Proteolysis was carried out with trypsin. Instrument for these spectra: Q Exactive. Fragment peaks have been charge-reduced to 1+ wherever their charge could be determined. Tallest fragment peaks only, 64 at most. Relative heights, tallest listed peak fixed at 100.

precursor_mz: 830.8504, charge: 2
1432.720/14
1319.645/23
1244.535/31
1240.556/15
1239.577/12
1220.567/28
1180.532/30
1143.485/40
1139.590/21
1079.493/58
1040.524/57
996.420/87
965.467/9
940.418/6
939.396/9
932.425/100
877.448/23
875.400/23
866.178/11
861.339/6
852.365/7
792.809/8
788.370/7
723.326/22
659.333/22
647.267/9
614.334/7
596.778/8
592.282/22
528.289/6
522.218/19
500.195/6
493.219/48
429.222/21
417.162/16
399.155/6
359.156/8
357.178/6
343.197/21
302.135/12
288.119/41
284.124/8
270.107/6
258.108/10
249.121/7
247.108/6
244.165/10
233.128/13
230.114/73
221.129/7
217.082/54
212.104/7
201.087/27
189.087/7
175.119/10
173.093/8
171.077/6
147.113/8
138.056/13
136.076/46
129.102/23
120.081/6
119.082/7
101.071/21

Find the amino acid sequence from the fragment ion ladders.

Precursor m/z = 830.8504, charge = 2+, neutral mass = 1659.686 Da.

The y ions, taken from the C-terminus, build up from water plus a proton (19.018):
y1 175.119: +156.101 = R
y ion 493.219: +318.100 = a stretch of undetermined residues
y ion 592.282: +99.063 = V
y ion 723.326: +131.044 = M
y ion 852.365: +129.039 = E
y ion 939.396: +87.031 = S
y ion 996.420: +57.024 = G
y ion 1143.485: +147.065 = F
y ion 1244.535: +101.050 = T
Last y ion to whole peptide (MH+): 416.16 = a stretch of undetermined residues

b series (read from the N-terminus; start 1.007, a proton):
b2 217.082: +216.075 = perhaps D + T, or E + S (order unknown)
b3 288.119: +71.037 = A
b4 417.162: +129.043 = E

Combined: (216.075 Da)AETFGSEMV(318.100 Da)R. These steps give only the mass of each gap.

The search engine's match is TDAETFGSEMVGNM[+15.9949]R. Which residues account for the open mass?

The gap of 216.075 is TD, calculated 216.075.
The gap of 318.100 is GNM[+15.9949], calculated 318.100.
Peptide mass: 1659.687 Da (calculated).

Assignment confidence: 99%
Fragment ions:
120.081,imm F
175.119,y_1
189.087,a_2
217.082,b_2
270.107,b_3-H2O
284.124,internal-AET-H2O
288.119,b_3
302.135,internal-AET
399.155,b_4-H2O
417.162,b_4
429.222,y_4-CH4SO
493.219,y_4
500.195,b_5-H2O
528.289,y_5-CH4SO
592.282,y_5
647.267,b_6-H2O
659.333,y_6-CH4SO
723.326,y_6
788.370,y_7-CH4SO
852.365,y_7
875.400,y_8-CH4SO
932.425,y_9-CH4SO
939.396,y_8
996.420,y_9
1079.493,y_10-CH4SO
1143.485,y_10
1180.532,y_11-CH4SO
1244.535,y_11